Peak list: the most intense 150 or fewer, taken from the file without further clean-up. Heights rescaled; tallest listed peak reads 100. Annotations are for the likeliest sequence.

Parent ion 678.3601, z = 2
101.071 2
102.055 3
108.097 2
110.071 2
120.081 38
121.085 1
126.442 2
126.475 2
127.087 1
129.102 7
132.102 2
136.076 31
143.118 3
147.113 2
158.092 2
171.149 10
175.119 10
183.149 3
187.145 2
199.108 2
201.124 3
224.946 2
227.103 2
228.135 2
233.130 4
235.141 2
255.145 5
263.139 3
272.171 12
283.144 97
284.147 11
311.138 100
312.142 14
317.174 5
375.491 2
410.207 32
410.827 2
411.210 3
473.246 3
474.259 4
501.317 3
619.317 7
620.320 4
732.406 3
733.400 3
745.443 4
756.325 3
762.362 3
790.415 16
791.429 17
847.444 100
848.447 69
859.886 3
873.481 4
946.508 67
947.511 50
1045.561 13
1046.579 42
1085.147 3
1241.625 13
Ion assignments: 120.081 [F immonium] | 121.085 [F immonium 13C] | 136.076 [Y immonium] | 158.092 [y1-NH3] | 175.119 [y1] | 228.135 [internal GGL] | 235.141 [internal YV-CO] | 255.145 [y2-NH3] | 263.139 [internal YV] | 272.171 [y2] | 283.144 [a2] | 284.147 [a2 13C] | 311.138 [b2] | 312.142 [b2 13C] | 410.207 [b3] | 411.210 [b3 13C] | 473.246 [y4] | 733.400 [y6] | 790.415 [y7] | 847.444 [y8] | 848.447 [y8 13C] | 946.508 [y9] | 947.511 [y9 13C]
Match: FYVVGGLFSNPR
Est. probability: 0.99
Modifications: none
Calculated monoisotopic mass: 1354.7034 Da
Precursor error: +1.7 ppm
Explained intensity: 78%
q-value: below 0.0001
Protein: NAD-dependent epimerase/dehydratase domain-containing protein (SMACR_07303, A0A8S8ZPY3)
Position in protein: 282-293
Neutral mass: 1354.706 Da

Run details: The origin of the sample is Sordaria macrospora. Experimental condition: strain: R19027 (wild type); genotype: wild type; genome: PRJNA391581; material: mycelium; time: 7 days; medium: BMM liquid medium; method: trypsin digestion, pH 8. For digestion, trypsin was used.